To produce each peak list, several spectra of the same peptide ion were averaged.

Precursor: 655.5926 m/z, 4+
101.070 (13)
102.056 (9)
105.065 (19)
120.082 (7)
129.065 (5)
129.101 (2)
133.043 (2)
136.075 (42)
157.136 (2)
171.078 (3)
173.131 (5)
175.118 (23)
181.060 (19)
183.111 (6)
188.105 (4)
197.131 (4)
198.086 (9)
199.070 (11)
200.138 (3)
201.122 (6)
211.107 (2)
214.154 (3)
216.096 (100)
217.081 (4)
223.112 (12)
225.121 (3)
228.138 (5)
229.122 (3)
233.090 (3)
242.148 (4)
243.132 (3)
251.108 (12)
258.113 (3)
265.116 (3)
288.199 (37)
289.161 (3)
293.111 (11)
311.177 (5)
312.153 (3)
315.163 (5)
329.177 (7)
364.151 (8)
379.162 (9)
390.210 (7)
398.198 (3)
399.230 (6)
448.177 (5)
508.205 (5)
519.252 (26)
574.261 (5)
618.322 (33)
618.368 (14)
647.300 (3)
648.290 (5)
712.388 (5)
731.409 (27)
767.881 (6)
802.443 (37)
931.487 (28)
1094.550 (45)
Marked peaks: 175.118 y1 +R, 289.161 y2 +N, 390.210 y3 +T, 519.252 y4 +E, 618.322 y5 +V, 731.409 y6 +L, 802.443 y7 +A, 931.487 y8 +E, 1094.550 y9 +Y, 364.151 int YEA, 379.162 int SQY, 508.205 int SQYE, 101.070 immonium Q, 102.056 immonium E, 136.075 immonium Y
Suggested sequence: VDLNRVLNETRSQYEALVETNR, 90%
Modifications: none; Chemical formula: C110H183N35O39; Backbone bonds with an ion: 9 of 21; Residues the ladder does not order: V1-Q13

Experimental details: Sample organism: Homo sapiens. The technique used to fragment the peptides was HCD.